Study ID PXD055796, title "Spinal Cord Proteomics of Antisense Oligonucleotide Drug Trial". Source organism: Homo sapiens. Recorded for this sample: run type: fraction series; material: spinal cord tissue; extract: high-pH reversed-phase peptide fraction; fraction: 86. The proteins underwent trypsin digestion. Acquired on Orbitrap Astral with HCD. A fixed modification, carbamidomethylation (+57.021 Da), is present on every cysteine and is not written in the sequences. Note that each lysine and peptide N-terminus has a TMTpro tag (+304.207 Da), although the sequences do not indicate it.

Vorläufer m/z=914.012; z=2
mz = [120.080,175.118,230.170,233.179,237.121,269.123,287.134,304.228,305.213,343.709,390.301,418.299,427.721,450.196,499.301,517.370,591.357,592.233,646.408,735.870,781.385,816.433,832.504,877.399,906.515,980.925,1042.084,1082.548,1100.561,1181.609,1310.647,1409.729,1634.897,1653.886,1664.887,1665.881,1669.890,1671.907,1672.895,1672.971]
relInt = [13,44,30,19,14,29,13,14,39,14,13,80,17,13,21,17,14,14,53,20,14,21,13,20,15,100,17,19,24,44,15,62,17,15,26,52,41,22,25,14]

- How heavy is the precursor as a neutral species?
  Neutral mass = 2 × (m/z − 1.00728) = 1826.009 Da.

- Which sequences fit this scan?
  LVEVSTIGGVTYER
How sure: 99%

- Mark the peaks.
  y1 +R 175.118; y7 781.385; y10 +STI 1082.548; y11 +V 1181.609; y12 +E 1310.647; y13 +V 1409.729; b1 +L 418.299; b2 +V 517.370; b3 +E 646.408; b5 +VS 832.504; y2-NH3 287.134; y3-NH3 450.196; b13-H2O 1634.897; a1 390.301; cleaved tag 305.213

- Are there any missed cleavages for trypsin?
  No site was missed.

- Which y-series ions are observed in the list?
  y1, y7, y10, y11, y12 and y13.